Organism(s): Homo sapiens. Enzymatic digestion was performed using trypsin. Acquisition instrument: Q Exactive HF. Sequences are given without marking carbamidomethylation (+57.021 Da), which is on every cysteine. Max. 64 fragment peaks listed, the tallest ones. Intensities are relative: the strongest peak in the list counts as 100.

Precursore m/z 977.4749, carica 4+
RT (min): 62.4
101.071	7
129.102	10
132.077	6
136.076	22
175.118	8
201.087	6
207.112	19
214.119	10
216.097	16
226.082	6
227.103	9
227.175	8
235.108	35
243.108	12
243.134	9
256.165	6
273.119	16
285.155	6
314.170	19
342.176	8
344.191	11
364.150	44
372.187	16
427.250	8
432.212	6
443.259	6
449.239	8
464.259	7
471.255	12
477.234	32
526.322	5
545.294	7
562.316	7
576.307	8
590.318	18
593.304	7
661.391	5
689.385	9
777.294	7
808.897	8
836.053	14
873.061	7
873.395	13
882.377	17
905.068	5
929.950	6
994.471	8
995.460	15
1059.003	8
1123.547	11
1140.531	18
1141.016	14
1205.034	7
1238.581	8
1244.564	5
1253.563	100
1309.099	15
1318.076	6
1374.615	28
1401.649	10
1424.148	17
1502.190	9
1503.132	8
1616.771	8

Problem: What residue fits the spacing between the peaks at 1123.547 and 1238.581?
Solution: The step is 115.034; aspartate (D) has residue mass 115.027 and matches it.

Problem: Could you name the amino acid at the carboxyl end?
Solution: Arginine, written R.

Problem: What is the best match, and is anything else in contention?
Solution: YAELLVSQGVVNQPEYEEEISKYDKICEEAFAR
Confidence: very high, 99%
Lower-ranked matches: none in contention

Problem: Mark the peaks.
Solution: 101.07 (immonium Q); 136.08 (immonium Y); 175.12 (y1); 201.09 (internal AE); 207.11 (a2); 214.12 (internal VN); 216.10 (internal SQ); 227.10 (internal PE); 227.18 (internal LL); 235.11 (b2); 243.11 (internal NQ); 243.13 (internal EL); 256.17 (internal GVV); 273.12 (internal SQG); 285.16 (internal QGV); 314.17 (internal AEL); 342.18 (internal VNQ); 364.15 (b3); 372.19 (internal VSQG); 449.24 (a4); 464.26 (y4); 477.23 (b4); 590.32 (b5); 593.30 (y5); 661.39 (a6); 689.39 (b6); 777.29 (internal PEYEEE); 808.90 (y13^2); 836.05 (y20^3); 882.38 (y7); 929.95 (y15^2); 994.47 (y16^2); 995.46 (y8); 1059.00 (y17^2); 1123.55 (y9); 1140.53 (y18^2); 1205.03 (y19^2); 1238.58 (y10); 1244.56 (y20-18^2); 1253.56 (y20^2); 1309.10 (y21-17^2); 1374.62 (y22^2); 1401.65 (y11); 1424.15 (y23^2); 1502.19 (y25^2); 1616.77 (y13)

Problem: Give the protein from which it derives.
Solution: 2-oxoglutarate dehydrogenase complex component E1 (OGDH, Q02218), residues 540 to 572.

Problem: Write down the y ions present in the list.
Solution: y1, y4, y5, y7, y8, y9, y10, y11, y13, y15, y16, y17, y18, y19, y20, y22, y23 and y25.